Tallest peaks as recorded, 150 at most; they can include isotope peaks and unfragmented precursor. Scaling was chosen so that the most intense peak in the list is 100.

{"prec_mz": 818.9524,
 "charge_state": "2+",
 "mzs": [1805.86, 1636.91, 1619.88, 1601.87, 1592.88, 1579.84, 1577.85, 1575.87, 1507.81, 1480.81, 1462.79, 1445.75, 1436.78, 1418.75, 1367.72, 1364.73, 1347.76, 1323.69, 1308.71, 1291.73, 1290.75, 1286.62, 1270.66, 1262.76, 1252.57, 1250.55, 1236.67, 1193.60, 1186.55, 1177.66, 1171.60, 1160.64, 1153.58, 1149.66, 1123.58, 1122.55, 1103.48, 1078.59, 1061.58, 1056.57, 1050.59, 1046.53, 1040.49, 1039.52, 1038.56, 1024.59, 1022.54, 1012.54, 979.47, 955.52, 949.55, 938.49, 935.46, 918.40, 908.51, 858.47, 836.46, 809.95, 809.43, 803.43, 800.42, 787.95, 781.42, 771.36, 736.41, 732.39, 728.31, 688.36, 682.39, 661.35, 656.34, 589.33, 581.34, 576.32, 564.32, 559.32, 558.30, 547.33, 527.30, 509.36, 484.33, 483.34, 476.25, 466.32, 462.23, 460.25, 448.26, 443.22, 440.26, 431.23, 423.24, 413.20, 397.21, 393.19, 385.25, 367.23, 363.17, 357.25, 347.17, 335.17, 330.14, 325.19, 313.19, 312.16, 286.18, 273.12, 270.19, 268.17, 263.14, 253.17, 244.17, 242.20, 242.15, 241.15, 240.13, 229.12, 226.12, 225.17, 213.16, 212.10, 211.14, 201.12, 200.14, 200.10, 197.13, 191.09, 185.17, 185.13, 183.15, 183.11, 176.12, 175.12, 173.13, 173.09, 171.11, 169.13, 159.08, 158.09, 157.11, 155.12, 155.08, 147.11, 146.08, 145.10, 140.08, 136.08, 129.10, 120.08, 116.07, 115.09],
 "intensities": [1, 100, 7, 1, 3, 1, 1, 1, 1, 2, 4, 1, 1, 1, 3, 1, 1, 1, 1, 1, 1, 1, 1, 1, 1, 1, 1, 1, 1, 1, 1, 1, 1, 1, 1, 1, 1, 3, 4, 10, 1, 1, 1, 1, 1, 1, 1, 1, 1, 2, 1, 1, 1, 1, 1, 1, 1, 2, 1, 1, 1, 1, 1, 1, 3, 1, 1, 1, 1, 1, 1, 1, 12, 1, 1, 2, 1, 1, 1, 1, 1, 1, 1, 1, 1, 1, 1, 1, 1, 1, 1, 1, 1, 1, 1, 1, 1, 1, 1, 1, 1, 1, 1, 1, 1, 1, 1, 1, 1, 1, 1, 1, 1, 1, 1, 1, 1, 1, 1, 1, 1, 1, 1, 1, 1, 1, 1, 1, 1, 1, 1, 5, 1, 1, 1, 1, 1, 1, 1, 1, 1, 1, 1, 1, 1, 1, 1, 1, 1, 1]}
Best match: RLPVDTPGIEVIGDR (prob. 99%)
Modified residues: none; Mass error: -2.5 ppm; Organism: Streptomyces rimosus; Measured neutral mass: 1635.890 Da
What each peak is: 175.12 (y1), 347.17 (y3), 460.25 (y4), 559.32 (y5), 688.36 (y6), 858.47 (y8), 955.52 (y9), 1056.57 (y10), 1171.60 (y11), 1270.66 (y12), 1367.72 (y13), 1480.81 (y14), 270.19 (b2), 466.32 (b4), 581.34 (b5), 682.39 (b6), 836.46 (b8), 949.55 (b9), 1078.59 (b10), 1177.66 (b11), 589.33 (b11^2+), 1290.75 (b12), 1347.76 (b13), 1462.79 (b14), 157.11 (y1-H2O), 158.09 (y1-NH3), 273.12 (y2-NH3), 330.14 (y3-NH3), 443.22 (y4-NH3), 938.49 (y9-NH3), 1038.56 (y10-H2O), 1153.58 (y11-H2O), 732.39 (y14-NH3^2+), 253.17 (b2-NH3), 564.32 (b5-NH3), 1160.64 (b11-NH3), 242.20 (a2), 1050.59 (a10), 809.95 (precursor-H2O^2+), 1636.91 (precursor), 268.17 (int PGI), 312.16 (int PVD), 397.21 (int PGIE), 413.20 (int PVDT), 176.12 (y1 isotope)

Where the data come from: Biological source: Streptomyces rimosus subsp. rimosus. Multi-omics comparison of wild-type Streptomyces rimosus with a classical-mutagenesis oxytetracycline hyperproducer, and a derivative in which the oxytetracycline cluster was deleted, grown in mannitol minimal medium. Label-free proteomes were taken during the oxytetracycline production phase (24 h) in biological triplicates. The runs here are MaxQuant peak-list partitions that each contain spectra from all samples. Experimental condition: material: cells. Protease: trypsin. MS/MS acquired on Q Exactive HF. Note that fragments of known charge are reported as if singly charged.